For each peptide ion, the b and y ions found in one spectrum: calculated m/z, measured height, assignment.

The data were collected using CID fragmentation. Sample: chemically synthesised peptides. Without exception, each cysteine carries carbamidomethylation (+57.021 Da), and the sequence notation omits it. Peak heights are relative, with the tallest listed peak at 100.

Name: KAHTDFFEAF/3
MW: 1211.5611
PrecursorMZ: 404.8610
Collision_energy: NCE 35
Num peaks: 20
166.09 67 y1
169.10 1 b3 2+
200.14 1 b2
219.63 1 b4 2+
237.12 13 y2
277.14 1 b5 2+
337.20 1 b3
366.17 1 y3
424.21 4 b7 2+
438.25 1 b4
513.23 1 y4
524.25 100 b9 2+
542.74 1 y9 2+
553.27 1 b5
660.30 1 y5
700.34 1 b6
847.41 1 b7
876.38 1 y7
976.45 1 b8
1047.49 1 b9

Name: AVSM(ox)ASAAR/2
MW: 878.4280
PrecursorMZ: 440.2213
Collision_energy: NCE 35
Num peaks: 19
171.11 10 b2
175.12 10 y1
238.13 1 y5 2+
246.16 4 y2
258.14 3 b3
311.65 2 y6 2+
317.19 6 y3
355.17 100 y7 2+
404.23 18 y4
404.70 18 y8 2+
405.18 7 b4
475.26 21 y5
476.22 12 b5
563.25 4 b6
622.30 7 y6
634.29 2 b7
705.32 6 b8
709.33 53 y7
808.40 1 y8

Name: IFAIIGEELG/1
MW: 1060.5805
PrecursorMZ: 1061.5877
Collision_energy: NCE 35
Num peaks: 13
332.20 1 b3
445.28 3 b4
447.21 1 y4
504.23 1 y5
558.36 5 b5
615.39 3 b6
617.31 5 y6
730.40 4 y7
744.43 8 b7
801.44 4 y8
873.47 54 b8
948.50 1 y9
986.56 100 b9

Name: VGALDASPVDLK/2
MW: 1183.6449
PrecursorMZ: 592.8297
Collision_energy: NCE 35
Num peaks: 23
228.13 15 b3
260.20 12 y2
329.69 1 y6 2+
341.22 12 b4
365.21 1 y7 2+
375.22 7 y3
422.72 1 y8 2+
456.25 23 b5
474.29 1 y4
527.28 16 b6
543.30 4 y11 2+
571.34 33 y5
614.31 7 b7
658.38 60 y6
711.37 3 b8
729.41 59 y7
810.44 5 b9
844.44 100 y8
925.46 22 b10
957.53 29 y9
1028.56 7 y10
1038.55 6 b11
1085.58 8 y11

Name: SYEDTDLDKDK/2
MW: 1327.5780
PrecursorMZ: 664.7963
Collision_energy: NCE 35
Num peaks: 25
251.10 35 b2
262.14 14 y2
367.19 1 y6 2+
380.15 10 b3
390.23 36 y3
417.71 5 y7 2+
475.23 6 y8 2+
495.17 20 b4
505.26 22 y4
534.23 1 b9 2+
539.75 69 y9 2+
591.74 1 b10 2+
596.22 10 b5
618.35 58 y5
621.28 31 y10 2+
711.25 16 b6
733.37 35 y6
824.33 8 b7
834.42 80 y7
939.36 23 b8
949.45 96 y8
1067.45 3 b9
1078.49 100 y9
1182.48 27 b10
1241.55 1 y10

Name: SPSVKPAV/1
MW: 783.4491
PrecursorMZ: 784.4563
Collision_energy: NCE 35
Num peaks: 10
272.12 10 b3
286.18 6 y3
371.19 86 b4
414.27 37 y4
499.29 100 b5
513.34 21 y5
596.34 16 b6
600.37 25 y6
667.38 65 b7
697.42 1 y7

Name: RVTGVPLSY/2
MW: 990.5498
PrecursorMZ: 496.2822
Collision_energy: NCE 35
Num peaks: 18
182.08 11 y1
256.18 1 b2
257.16 1 b5 2+
269.11 18 y2
305.69 2 b6 2+
357.22 1 b3
362.23 2 b7 2+
382.20 1 y3
405.75 20 b8 2+
414.25 1 b4
479.25 94 y4
513.31 100 b5
578.32 1 y5
610.37 1 b6
635.34 1 y6
723.45 28 b7
736.39 1 y7
810.48 22 b8

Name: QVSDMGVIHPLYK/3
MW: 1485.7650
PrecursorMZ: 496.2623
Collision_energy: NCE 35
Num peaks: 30
147.11 1 y1
212.13 1 y3 2+
228.13 3 b2
260.66 1 y4 2+
310.18 3 y2
315.17 1 b3
329.19 18 y5 2+
385.73 25 y6 2+
423.26 2 y3
430.19 2 b4
435.27 11 y7 2+
463.78 54 y8 2+
520.31 29 y4
529.30 46 y9 2+
532.76 1 b10 2+
561.23 1 b5
586.81 14 y10 2+
589.31 1 b11 2+
618.26 1 b6
630.33 100 y11 2+
657.37 23 y5
670.84 11 b12 2+
679.86 2 y12 2+
717.32 1 b7
770.46 16 y6
830.41 1 b8
869.52 1 y7
926.55 1 y8
967.47 1 b9
1057.59 1 y9